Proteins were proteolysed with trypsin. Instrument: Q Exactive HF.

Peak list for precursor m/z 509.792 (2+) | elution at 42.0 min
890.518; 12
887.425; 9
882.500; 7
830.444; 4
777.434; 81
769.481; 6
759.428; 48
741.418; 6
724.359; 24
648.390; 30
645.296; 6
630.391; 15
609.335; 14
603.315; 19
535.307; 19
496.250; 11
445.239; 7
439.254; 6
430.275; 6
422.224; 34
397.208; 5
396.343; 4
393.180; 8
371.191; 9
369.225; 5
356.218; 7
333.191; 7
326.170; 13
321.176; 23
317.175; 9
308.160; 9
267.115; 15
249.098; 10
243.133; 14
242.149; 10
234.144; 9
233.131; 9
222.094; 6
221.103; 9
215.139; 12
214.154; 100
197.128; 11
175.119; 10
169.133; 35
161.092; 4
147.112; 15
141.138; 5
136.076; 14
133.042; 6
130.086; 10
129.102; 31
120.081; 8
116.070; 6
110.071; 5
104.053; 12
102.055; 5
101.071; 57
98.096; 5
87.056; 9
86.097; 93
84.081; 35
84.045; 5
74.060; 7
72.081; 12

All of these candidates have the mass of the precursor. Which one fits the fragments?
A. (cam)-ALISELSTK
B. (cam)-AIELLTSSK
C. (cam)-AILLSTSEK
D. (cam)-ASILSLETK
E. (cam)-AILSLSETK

Best fit: B

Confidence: 0.85
Peak identities: 74.060 -> imm. T | 84.045 -> imm. E-H2O | 84.081 -> imm. K-NH3 | 86.097 -> imm. L/I | 101.071 -> a1 | 102.055 -> imm. E | 129.102 -> y1-H2O | 130.086 -> y1-NH3 | 147.112 -> y1 | 197.128 -> int. LT-H2O | 214.154 -> a2 | 215.139 -> int. LT | 234.144 -> y2 | 242.149 -> b2 | 243.133 -> int. IE | 321.176 -> y3 | 356.218 -> int. IEL | 371.191 -> b3 | 422.224 -> y4 | 535.307 -> y5 | 648.390 -> y6 | 759.428 -> y7-H2O | 777.434 -> y7 | 890.518 -> y8